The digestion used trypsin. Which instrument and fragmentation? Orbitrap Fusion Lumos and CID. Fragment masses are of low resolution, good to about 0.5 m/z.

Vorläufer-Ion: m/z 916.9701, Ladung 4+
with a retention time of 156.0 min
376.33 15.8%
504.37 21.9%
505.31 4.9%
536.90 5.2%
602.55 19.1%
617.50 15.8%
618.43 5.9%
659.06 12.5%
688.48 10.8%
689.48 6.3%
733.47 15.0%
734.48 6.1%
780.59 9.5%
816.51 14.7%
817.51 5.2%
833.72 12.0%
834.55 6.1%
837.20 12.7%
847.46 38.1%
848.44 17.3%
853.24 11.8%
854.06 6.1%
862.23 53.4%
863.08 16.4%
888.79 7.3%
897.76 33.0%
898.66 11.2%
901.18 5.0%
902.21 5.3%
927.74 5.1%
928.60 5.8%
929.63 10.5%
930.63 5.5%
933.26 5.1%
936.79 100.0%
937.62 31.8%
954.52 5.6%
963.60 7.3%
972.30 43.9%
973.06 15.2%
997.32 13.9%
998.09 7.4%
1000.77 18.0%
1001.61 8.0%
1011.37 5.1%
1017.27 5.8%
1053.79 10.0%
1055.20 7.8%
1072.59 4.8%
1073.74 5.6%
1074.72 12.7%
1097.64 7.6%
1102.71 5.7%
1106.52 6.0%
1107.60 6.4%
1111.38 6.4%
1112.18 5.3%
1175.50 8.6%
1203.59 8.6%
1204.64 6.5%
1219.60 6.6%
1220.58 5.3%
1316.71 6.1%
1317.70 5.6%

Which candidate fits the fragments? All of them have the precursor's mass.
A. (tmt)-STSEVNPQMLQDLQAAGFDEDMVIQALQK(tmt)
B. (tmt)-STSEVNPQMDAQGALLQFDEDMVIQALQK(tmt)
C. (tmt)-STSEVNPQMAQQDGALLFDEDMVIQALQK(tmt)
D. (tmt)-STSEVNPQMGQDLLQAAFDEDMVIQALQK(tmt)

Answer: A

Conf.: firm
Peak annotations:
- 376.33: y1
- 504.37: y2
- 602.55: b9(2+)
- 617.50: y3
- 618.43: y3 M+1
- 659.06: b10(2+)
- 688.48: y4
- 689.48: y4 M+1
- 733.47: b5
- 734.48: b5 M+1
- 780.59: b12(2+)
- 816.51: y5
- 817.51: y5 M+1
- 833.72: y12(2+)
- 837.20: b13(2+)
- 847.46: b6
- 848.44: b6 M+1
- 862.23: y13(2+)
- 897.76: y14(2+)
- 901.18: b14(2+)
- 929.63: y6
- 930.63: y6 M+1
- 933.26: y15(2+)
- 936.79: b15(2+)
- 972.30: b16(2+)
- 997.32: y16(2+)
- 1000.77: b17(2+)
- 1053.79: y17(2+)
- 1072.59: b8
- 1203.59: b9
- 1204.64: b9 M+1
- 1316.71: b10
- 1317.70: b10 M+1